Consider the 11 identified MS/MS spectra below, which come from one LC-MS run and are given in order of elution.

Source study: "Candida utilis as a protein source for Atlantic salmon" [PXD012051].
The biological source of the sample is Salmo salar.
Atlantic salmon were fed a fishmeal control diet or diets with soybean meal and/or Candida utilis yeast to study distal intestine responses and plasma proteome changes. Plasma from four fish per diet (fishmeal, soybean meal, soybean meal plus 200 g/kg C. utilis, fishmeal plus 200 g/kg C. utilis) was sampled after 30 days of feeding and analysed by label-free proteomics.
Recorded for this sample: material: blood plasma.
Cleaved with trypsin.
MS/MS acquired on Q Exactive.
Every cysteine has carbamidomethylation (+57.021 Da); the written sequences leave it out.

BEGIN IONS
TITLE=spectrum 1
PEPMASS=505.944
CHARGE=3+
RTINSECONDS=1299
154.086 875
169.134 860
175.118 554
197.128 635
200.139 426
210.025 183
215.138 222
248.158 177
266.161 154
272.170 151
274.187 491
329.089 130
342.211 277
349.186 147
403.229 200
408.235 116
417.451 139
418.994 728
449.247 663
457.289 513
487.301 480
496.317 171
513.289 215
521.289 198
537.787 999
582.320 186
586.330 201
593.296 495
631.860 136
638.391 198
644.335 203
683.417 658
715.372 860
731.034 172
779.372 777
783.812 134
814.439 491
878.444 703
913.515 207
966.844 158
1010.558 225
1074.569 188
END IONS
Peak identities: 521.289 (y4) | 779.372 (y6) | 878.444 (y7) | 1074.569 (y9) | 537.787 (y9^2+) | 200.139 (b2) | 638.391 (b6) | 457.289 (y4-CH4SO) | 586.330 (y5-CH4SO) | 715.372 (y6-CH4SO) | 913.515 (y8-CH4SO)
Proposed peptide: AKIEPVVEEM[+15.9949]RAK
Certainty: 0.90

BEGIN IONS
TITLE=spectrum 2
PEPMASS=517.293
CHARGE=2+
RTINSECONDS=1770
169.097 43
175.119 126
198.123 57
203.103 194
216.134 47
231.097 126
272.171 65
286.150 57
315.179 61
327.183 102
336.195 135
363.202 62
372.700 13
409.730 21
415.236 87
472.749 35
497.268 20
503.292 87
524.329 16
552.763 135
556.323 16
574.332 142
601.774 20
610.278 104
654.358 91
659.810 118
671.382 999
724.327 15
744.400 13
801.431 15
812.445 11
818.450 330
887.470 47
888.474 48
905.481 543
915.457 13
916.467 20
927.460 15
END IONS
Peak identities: 175.119 (y1) | 503.292 (y4) | 574.332 (y5) | 671.382 (y6) | 336.195 (y6^2+) | 818.450 (y7) | 409.730 (y7^2+) | 905.481 (y8) | 216.134 (b2) | 363.202 (b3) | 286.150 (y2-NH3) | 556.323 (y5-H2O) | 654.358 (y6-NH3) | 801.431 (y7-NH3) | 887.470 (y8-H2O) | 198.123 (b2-H2O) | 169.097 (internal PA) | 497.268 (internal PASLQ) | 888.474 (y8-H2O 13C)
Proposed peptide: KSFPASLQR
Certainty: 0.99

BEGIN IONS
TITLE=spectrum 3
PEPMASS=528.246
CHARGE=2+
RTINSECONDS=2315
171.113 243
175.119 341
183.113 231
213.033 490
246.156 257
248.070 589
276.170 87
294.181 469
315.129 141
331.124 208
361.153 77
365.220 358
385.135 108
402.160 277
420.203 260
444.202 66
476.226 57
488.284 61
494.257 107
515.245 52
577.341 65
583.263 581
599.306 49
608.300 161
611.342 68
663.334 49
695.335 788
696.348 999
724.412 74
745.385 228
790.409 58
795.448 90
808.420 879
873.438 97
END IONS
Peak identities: 294.181 (y2) | 365.220 (y3) | 494.257 (y4) | 608.300 (y5) | 695.335 (y6) | 808.420 (y7) | 248.070 (b2) | 361.153 (b3) | 276.170 (y2-H2O) | 790.409 (y7-H2O) | 315.129 (internal NEA) | 331.124 (internal SNE) | 402.160 (internal SNEA)
Proposed peptide: SCLSNEAFK
Certainty: 0.99

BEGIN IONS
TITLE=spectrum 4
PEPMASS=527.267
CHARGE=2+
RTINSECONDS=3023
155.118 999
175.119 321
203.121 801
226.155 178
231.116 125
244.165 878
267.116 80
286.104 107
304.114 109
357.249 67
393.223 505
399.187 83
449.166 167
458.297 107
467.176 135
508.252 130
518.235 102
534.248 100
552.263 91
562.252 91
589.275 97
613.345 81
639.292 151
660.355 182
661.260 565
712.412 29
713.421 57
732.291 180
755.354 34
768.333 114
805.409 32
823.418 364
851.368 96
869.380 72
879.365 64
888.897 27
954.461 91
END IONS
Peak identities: 244.165 (y2) | 357.249 (y3) | 458.297 (y4) | 660.355 (y6) | 823.418 (y7) | 954.461 (y8) | 231.116 (b2) | 226.155 (y2-H2O) | 805.409 (y7-H2O) | 203.121 (a2) | 286.104 (internal SDT-H2O) | 304.114 (internal SDT) | 467.176 (internal YSDT)
Proposed peptide: VMYSDTLPK
Certainty: 0.99

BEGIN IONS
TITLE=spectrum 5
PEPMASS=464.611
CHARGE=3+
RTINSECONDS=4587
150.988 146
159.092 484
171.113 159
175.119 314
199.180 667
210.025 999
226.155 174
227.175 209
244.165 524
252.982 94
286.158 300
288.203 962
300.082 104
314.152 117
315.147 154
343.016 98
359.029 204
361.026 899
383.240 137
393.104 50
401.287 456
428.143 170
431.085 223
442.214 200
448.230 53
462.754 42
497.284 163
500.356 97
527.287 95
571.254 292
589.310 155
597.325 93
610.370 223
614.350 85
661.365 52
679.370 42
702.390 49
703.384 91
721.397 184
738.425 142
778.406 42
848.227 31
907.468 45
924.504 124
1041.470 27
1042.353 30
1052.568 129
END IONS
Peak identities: 383.240 (y3) | 497.284 (y4) | 610.370 (y5) | 738.425 (y6) | 924.504 (y7) | 462.754 (y7^2+) | 1052.568 (y9) | 227.175 (b2) | 721.397 (y6-NH3) | 907.468 (y7-NH3) | 614.350 (b11-H2O^2+) | 199.180 (a2) | 315.147 (internal GAW) | 159.092 (Imm-W)
Proposed peptide: LLIGAWQLNHVK
Certainty: 0.99

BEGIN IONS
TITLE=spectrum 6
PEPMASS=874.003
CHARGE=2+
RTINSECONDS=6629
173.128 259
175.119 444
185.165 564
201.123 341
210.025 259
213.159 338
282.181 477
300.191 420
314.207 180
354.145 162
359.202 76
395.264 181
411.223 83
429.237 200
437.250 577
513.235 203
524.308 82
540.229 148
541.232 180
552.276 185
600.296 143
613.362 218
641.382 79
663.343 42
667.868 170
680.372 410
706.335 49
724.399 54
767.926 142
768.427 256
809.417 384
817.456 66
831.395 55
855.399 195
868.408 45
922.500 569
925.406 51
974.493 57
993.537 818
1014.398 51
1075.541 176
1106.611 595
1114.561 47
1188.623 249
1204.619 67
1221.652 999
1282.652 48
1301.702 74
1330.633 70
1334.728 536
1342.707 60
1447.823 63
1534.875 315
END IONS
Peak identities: 175.119 (y1) | 437.250 (y3) | 552.276 (y4) | 680.372 (y5) | 809.417 (y6) | 922.500 (y7) | 993.537 (y8) | 1106.611 (y9) | 1221.652 (y10) | 1334.728 (y11) | 667.868 (y11^2+) | 1447.823 (y12) | 724.399 (y12^2+) | 767.926 (y13^2+) | 817.456 (y14^2+) | 213.159 (b2) | 300.191 (b3) | 641.382 (b6) | 663.343 (y5-NH3) | 1204.619 (y10-NH3) | 282.181 (b3-H2O) | 395.264 (b4-H2O) | 185.165 (a2) | 173.128 (internal SL-CO) | 201.123 (internal SL) | 314.207 (internal SLL) | 429.237 (internal SLLD) | 768.427 (y13^2+ 13C)
Proposed peptide: LVSLLDLALEKDYVR
Certainty: 0.99

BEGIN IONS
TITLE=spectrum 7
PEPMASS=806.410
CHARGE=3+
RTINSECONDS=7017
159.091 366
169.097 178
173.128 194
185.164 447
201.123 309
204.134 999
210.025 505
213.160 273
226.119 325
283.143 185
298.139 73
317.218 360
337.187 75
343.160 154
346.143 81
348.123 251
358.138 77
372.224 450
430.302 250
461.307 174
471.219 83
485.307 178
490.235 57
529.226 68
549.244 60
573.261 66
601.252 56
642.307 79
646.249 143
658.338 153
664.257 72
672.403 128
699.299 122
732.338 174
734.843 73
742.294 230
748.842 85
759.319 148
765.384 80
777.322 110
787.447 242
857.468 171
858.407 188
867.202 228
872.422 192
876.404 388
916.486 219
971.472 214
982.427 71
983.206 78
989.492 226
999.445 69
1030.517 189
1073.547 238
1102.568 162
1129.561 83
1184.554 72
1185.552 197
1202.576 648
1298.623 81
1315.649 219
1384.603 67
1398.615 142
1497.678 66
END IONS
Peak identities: 204.134 (y2) | 317.218 (y3) | 430.302 (y4) | 672.403 (y6) | 1030.517 (y9) | 1315.649 (y12) | 213.160 (b2) | 876.404 (b8) | 989.492 (b9) | 1102.568 (b10) | 1184.554 (y11-H2O) | 1298.623 (y12-NH3) | 858.407 (b8-H2O) | 185.164 (a2) | 343.160 (internal NDL) | 358.138 (internal DNQ) | 471.219 (internal DNQL)
Proposed peptide: VIGTEFNDLLIGDNEDNQLIGK
Certainty: 0.99

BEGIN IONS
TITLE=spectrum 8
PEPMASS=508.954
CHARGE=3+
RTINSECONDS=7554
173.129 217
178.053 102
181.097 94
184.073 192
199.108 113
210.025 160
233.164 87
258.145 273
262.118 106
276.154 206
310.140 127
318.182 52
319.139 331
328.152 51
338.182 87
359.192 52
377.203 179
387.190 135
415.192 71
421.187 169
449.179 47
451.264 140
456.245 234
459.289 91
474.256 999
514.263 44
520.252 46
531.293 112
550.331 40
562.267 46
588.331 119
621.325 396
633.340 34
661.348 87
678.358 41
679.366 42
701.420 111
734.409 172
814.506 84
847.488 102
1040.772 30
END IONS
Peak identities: 276.154 (y2) | 377.203 (y3) | 474.256 (y4) | 621.325 (y5) | 734.409 (y6) | 847.488 (y7) | 531.293 (b5) | 678.358 (b6) | 258.145 (y2-H2O) | 359.192 (y3-H2O) | 456.245 (y4-H2O) | 514.263 (b5-NH3) | 181.097 (internal PT-H2O) | 199.108 (internal PT) | 262.118 (internal FN) | 310.140 (internal PTE-H2O) | 318.182 (internal GFL) | 319.139 (internal FNG) | 328.152 (internal PTE)
Proposed peptide: IVFNGFLLFPTEK
Certainty: 0.99

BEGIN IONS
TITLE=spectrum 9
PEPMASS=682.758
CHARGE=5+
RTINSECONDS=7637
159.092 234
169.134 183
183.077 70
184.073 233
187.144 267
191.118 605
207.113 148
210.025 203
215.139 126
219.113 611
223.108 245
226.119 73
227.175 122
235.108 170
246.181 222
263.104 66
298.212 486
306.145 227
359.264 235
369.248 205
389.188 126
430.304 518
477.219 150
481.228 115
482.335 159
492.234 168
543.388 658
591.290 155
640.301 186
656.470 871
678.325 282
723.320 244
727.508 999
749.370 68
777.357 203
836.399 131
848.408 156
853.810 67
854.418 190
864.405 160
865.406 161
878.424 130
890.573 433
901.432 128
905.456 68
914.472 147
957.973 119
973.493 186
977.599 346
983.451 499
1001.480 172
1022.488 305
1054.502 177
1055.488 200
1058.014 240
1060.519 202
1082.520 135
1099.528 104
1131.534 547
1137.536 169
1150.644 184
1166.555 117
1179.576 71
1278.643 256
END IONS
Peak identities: 246.181 (y2) | 359.264 (y3) | 430.304 (y4) | 543.388 (y5) | 656.470 (y6) | 727.508 (y7) | 890.573 (y8) | 977.599 (y9) | 219.113 (b2) | 306.145 (b3) | 1082.520 (b9) | 1278.643 (b11) | 1166.555 (b21^2+) | 878.424 (b8-H2O) | 1001.480 (b18-NH3^2+) | 1058.014 (b19-NH3^2+) | 191.118 (a2) | 187.144 (internal TL-CO) | 207.113 (internal YA-CO) | 215.139 (internal TL) | 226.119 (internal PQ) | 227.175 (internal LL) | 235.108 (internal YA) | 298.212 (internal ALL) | 369.248 (internal ALLA) | 477.219 (internal PGGHQ) | 591.290 (internal PQLDH) | 159.092 (Imm-W)
Proposed peptide: FASPQLDHWPVPGGHQYTLEATSYALLALVK
Certainty: 0.90

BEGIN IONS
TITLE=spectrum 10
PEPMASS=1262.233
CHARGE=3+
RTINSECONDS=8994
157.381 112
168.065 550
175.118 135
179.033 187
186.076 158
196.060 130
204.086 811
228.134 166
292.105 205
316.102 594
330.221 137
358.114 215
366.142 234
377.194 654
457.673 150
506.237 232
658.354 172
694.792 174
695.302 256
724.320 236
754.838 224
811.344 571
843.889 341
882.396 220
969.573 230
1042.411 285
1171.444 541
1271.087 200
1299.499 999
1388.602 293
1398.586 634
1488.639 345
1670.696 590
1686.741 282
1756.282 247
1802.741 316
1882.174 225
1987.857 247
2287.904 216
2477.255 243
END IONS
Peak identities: 175.118 (y1) | 377.194 (y3) | 506.237 (y4) | 724.320 (y6) | 811.344 (y7) | 882.396 (y8) | 1042.411 (y9) | 1171.444 (y10) | 1299.499 (y11) | 1398.586 (y12) | 1670.696 (y15) | 1388.602 (b14) | 694.792 (b14^2+) | 1686.741 (b17) | 843.889 (b17^2+) | 228.134 (internal VQ)
Proposed peptide: ADGHMGNEFSTGLAVQALLAMGSQVQECASSMEAMR
Certainty: 0.90

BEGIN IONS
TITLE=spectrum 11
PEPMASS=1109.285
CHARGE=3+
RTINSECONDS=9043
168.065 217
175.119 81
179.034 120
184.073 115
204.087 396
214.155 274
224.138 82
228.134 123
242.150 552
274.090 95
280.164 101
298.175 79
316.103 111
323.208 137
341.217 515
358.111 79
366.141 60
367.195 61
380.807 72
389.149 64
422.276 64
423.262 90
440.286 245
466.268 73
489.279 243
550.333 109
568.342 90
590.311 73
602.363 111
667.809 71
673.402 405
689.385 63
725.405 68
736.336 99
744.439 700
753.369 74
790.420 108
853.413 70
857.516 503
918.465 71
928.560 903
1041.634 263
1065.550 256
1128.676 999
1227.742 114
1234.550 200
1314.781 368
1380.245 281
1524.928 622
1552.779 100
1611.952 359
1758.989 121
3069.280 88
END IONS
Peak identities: 175.119 (y1) | 489.279 (y5) | 602.363 (y6) | 673.402 (y7) | 744.439 (y8) | 857.516 (y9) | 928.560 (y10) | 1041.634 (y11) | 1128.676 (y12) | 1227.742 (y13) | 1314.781 (y14) | 1524.928 (y16) | 1611.952 (y17) | 1758.989 (y18) | 242.150 (b2) | 341.217 (b3) | 440.286 (b4) | 568.342 (b5) | 224.138 (b2-H2O) | 323.208 (b3-H2O) | 422.276 (b4-H2O) | 423.262 (b4-NH3) | 550.333 (b5-H2O) | 214.155 (a2) | 228.134 (internal VQ) | 280.164 (internal SPL-H2O) | 298.175 (internal SPL)
Proposed peptide: QLVVQPDNQGKNVFFSPLSVSLALAALSVGAR
Certainty: 0.99